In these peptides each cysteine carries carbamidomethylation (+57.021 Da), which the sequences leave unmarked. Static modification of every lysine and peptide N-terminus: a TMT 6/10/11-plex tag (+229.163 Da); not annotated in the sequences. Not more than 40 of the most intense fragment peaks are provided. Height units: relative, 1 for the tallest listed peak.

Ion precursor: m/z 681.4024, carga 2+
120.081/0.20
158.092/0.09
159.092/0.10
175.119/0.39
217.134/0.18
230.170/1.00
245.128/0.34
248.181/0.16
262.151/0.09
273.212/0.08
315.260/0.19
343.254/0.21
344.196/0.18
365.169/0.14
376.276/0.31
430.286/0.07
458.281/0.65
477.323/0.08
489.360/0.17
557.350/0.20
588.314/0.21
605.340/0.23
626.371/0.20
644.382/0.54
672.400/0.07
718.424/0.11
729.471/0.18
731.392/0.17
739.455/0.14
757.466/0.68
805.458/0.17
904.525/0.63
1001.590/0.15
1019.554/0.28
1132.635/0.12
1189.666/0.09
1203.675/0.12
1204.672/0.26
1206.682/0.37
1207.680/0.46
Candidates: {"LDVSLPFVSR": "99%"}
Modifications: only the fixed ones
Chemical formula: C60[13C]4H105N14[15N]O17
Precursor error: -1.1 ppm
Intensity explained: 74%
Backbone bonds with an ion: 8 of 9
Protein match: Mediator of DNA damage checkpoint protein 1 (MDC1, Q14676)
Position in protein: 133-142
Taxon: Homo sapiens
Order not shown by the fragments: P6-F7
Explained peaks: 120.081 imm F; 158.092 y1-NH3; 175.119 y1; 217.134 PF-CO internal; 230.170 tag ion; 245.128 PF internal; 262.151 y2; 315.260 a1; 343.254 b1; 344.196 y3-NH3; 430.286 a2; 458.281 b2; 557.350 b3; 588.314 y5-NH3; 605.340 y5; 626.371 b4-H2O; 644.382 b4; 672.400 precursor-H2O++; 718.424 y6; 729.471 a5; 739.455 b5-H2O; 757.466 b5; 805.458 y7; 904.525 y8; 1001.590 b7; 1019.554 y9

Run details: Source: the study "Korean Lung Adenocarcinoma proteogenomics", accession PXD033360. The sample under study is from Homo sapiens. Sample details: material: lung tissue; clinical group: never-smoker lung adenocarcinoma without EGFR or ALK alteration; extract: tryptic peptides, high-pH reversed-phase fraction, global proteome; fraction: 20. Proteolytic enzyme: trypsin. Spectra were recorded on Q Exactive using HCD fragmentation.